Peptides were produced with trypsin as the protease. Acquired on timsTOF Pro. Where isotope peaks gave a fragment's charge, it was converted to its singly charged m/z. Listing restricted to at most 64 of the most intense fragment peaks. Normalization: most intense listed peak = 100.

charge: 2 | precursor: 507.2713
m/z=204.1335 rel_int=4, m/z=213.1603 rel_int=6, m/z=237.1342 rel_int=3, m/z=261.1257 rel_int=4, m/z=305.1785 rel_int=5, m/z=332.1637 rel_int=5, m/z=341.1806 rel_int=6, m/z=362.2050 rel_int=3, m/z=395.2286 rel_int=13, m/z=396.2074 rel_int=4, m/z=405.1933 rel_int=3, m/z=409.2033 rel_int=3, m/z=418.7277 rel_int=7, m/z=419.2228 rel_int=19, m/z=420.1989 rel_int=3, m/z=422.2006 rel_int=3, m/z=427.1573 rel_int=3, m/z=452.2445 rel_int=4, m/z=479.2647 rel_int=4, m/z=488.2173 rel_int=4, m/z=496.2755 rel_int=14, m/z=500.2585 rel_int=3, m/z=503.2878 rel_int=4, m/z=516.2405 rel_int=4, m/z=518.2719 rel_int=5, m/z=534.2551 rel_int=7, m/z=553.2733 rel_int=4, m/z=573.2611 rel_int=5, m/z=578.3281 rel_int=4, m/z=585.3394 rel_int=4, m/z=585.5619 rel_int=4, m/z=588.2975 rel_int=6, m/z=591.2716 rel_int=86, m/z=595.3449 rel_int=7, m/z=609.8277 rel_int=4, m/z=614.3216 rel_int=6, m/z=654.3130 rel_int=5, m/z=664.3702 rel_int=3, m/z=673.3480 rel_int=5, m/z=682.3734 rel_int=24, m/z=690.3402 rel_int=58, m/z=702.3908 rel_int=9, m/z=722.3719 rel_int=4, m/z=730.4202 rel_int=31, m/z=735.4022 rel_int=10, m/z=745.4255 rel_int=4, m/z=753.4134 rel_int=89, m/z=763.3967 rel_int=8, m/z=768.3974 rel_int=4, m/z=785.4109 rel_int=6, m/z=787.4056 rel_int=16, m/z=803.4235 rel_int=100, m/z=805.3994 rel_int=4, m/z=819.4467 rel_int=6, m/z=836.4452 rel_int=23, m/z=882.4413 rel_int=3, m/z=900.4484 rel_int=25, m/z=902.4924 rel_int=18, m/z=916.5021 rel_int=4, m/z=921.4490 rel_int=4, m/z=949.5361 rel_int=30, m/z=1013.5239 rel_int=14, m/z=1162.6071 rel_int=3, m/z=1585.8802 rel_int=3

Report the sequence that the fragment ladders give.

Given a precursor m/z of 507.2713 and a charge of 2+, the neutral mass equals 1012.528 Da.

y series | from C-terminus | start H2O + H+ (19.018):
y ion 395.2286: +376.2108 = an unread stretch
y ion 496.2755: +101.0469 = T
y ion 595.3449: +99.0694 = V
y ion 682.3734: +87.0285 = S
y ion 753.4134: +71.0400 = A
y ion 900.4484: +147.0350 = M(+15.99)
Delta (MH+ - last y): 113.09 = L/I

We read the b series from the N-terminus, starting from a proton (1.007):
b2 261.1257: +260.1184 = a gap, perhaps L/I + M(+15.99), or P + Y
b3 332.1637: +71.0380 = A

That gives LM[Oxidation]ASVT<gap 376.2108>; these steps do not settle the rest. Each L may be isoleucine.

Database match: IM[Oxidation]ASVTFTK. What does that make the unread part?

- FTK: calculated 376.211, observed 376.2108
Whole peptide: calculated 1012.526 Da, measured 1012.528.

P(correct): 99%
What each peak is:
* 395.2286 = y3 +FTK
* 496.2755 = y4 +T
* 595.3449 = y5 +V
* 682.3734 = y6 +S
* 753.4134 = y7 +A
* 900.4484 = y8 +M[Oxidation]
* 261.1257 = b2 +IM[Oxidation]
* 332.1637 = b3 +A
* 664.3702 = y6-H2O
* 735.4022 = y7-H2O
* 836.4452 = y8-CH4SO
* 882.4413 = y8-H2O
* 500.2585 = b5-H2O
* 803.4235 = b8-CH4SO